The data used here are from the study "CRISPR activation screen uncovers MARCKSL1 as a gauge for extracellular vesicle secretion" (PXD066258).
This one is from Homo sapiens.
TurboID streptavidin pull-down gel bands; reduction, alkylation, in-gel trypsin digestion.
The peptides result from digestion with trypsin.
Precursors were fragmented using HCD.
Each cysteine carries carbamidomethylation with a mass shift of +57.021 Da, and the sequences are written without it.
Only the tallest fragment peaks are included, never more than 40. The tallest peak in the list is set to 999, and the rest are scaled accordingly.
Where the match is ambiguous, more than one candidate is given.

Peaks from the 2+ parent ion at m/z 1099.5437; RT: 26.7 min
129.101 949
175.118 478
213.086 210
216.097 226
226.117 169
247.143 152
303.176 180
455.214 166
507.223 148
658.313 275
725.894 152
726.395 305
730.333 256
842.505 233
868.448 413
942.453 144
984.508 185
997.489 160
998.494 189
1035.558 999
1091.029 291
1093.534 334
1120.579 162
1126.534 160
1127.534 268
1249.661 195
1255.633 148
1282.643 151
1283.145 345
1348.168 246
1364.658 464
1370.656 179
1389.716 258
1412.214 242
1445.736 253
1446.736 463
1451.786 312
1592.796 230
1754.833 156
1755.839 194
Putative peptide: FVMEVEVDGQKFQGAGSNKK (60%)
Assigned peaks:
  1249.661 y12
  1592.796 y15
  247.143 b2
  507.223 b4
  129.101 y1-H2O
  1445.736 y14-H2O
  1446.736 y14-NH3
  1091.029 prec-NH3²⁺